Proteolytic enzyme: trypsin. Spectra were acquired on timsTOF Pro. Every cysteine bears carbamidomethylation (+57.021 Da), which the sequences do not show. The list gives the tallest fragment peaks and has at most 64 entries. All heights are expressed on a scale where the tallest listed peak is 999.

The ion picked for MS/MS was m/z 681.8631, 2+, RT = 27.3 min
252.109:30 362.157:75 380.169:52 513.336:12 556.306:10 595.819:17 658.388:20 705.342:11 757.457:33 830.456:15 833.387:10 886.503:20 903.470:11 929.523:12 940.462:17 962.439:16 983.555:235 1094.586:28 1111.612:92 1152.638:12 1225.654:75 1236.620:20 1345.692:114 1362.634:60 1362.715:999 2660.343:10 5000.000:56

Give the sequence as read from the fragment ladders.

The precursor, m/z 681.8631 with charge state 2+, has neutral mass 1361.712 Da.

With water plus a proton (19.018) as the starting point, the y ladder from the C-terminus reads:
y? 658.388: +639.370 = residues not identified by this step
y? 757.457: +99.069 = V
y? 886.503: +129.046 = E
y? 983.555: +97.052 = P
y? 1111.612: +128.057 = Q
y? 1225.654: +114.042 = N
Delta mass, final y ion to intact peptide (MH+): 137.06 = H

b-ion ladder, read starting at the N-terminus, from a single proton (1.007):
b2 252.109: +251.102 = a gap consistent with H + N
b3 380.169: +128.060 = Q
b? 705.342: +325.173 = residues not identified by this step
b? 833.387: +128.045 = Q
b? 962.439: +129.052 = E
What remains between the final b ion and the whole peptide (MH+, less water)? 382.27 = residues not identified by this step

The steps fix HNQPEVQE[gap 382.27], where a mass stands for residues that they leave open.

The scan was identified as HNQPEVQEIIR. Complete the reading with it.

IIR accounts for the 382.27 gap (calc. 382.269).
Total: 1361.705 Da calculated, 1361.712 Da from the precursor.

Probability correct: 99%
Explained peaks:
- b2+, 252.109
- b3-H2O+, 362.157
- b3+, 380.169
- y9++, 556.306
- y5+, 658.388
- b6+, 705.342
- y6+, 757.457
- b7+, 833.387
- y7+, 886.503
- b8+, 962.439
- y8+, 983.555
- y9-NH3+, 1094.586
- y9+, 1111.612
- y10+, 1225.654
- prec+, 1362.715